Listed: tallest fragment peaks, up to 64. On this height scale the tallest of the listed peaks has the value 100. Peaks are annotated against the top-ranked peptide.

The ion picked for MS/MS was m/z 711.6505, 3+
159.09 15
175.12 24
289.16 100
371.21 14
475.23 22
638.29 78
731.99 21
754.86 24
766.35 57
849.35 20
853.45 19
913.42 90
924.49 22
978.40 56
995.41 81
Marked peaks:
m/z 175.12: y1
m/z 289.16: y2
m/z 475.23: y4
m/z 638.29: y5
m/z 766.35: y6
m/z 849.35: b7
m/z 913.42: y7
m/z 978.40: b8
Shortlist:
* ANDRDYNEK(+114.04)FQYADNR 0.99
Modified residues: a diglycine remnant of ubiquitin on K9
Mass error: -0.5 ppm
Protein: Phospholipid-transporting ATPase (Atp8b4, A2ANX3)
Protein positions: 18-33
Precursor neutral mass: 2131.930 Da
Order not shown by the fragments: A1-N7, A13-D14

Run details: The sample derives from Mus musculus. Sample details: material: macrophages; treatment: interleukin-4; extract: K-ε-GG ubiquitin remnant peptide enrichment. Protease used: trypsin. Instrument = Q Exactive; fragmentation = HCD.